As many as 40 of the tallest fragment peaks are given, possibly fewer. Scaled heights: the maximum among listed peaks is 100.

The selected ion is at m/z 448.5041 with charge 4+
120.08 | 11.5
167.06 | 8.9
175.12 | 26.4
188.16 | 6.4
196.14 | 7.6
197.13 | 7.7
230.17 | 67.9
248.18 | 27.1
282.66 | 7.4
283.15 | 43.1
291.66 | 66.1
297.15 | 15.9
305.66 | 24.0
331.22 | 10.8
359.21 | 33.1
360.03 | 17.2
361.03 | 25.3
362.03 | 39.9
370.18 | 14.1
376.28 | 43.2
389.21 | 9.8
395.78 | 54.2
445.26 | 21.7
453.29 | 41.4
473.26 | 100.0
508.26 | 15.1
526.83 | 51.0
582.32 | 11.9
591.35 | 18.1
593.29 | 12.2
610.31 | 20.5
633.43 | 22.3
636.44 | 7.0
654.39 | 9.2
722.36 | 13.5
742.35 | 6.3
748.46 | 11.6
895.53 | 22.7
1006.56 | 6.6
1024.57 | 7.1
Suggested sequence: [TMT6plex]-ENHEFDGK[TMT6plex]K[TMT6plex] (99%)
Precursor error: -3.3 ppm | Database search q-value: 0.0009 | From protein: Long-chain fatty acid transport protein 2 (SLC27A2, O14975) | Position in protein: 533-541 | Taxon: Homo sapiens | Observed mass: 1789.987 Da
Fragment matches:
376.28  y1+
395.78  y3++
453.29  y4++
526.83  y5++
591.35  y6++
359.21  b1+
473.26  b2+
610.31  b3+
305.66  b3++
370.18  b4++
593.29  b3-NH3+
297.15  b3-NH3++
331.22  a1+
445.26  a2+
582.32  a3+
120.08  immonium F
230.17  whole tag

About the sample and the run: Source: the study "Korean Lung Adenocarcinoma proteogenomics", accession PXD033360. The sample comes from Homo sapiens. Conditions of this sample: material: lung tissue; clinical group: never-smoker lung adenocarcinoma without EGFR or ALK alteration; extract: tryptic peptides, high-pH reversed-phase fraction, global proteome; fraction: 7. Peptides were produced with trypsin as the protease. The mass spectrometer used was Q Exactive, with HCD as the fragmentation method.